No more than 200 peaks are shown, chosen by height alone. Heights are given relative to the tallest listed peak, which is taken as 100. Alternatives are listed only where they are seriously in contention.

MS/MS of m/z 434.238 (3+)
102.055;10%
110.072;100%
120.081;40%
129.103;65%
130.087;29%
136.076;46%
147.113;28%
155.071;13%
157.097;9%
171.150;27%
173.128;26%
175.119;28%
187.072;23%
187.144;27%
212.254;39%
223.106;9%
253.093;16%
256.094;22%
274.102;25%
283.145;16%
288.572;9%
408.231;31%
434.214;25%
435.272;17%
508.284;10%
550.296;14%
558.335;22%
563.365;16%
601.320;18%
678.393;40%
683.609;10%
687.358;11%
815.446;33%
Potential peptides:
1. VGESIHDIFRK: very strong, 99%
Mods: none
Formula: C58H93N17O17
Share of listed intensity explained: 60%
Bonds covered: 7 of 10
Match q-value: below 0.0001
Source protein: Ribonuclease J1 (rnjA, Q45493)
Position in protein: 211-221
Species: Bacillus subtilis
Stretches of unproven order: S4-I5, I8-R10
Identified fragments:
ion	m/z
E immonium	102.055
H immonium	110.072
F immonium	120.081
a2	129.103
y1-NH3	130.087
y1	147.113
b2	157.097
GE internal	187.072
HD internal	253.093
GES-H2O internal	256.094
GES internal	274.102
y6++	408.231
y8++	508.284
y4	563.365
y10++	601.320
y5	678.393
y6	815.446

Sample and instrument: The sample is from Bacillus subtilis subsp. subtilis str. 168. Sample conditions: strain: 168. The digestion used trypsin. Acquisition instrument: Q Exactive.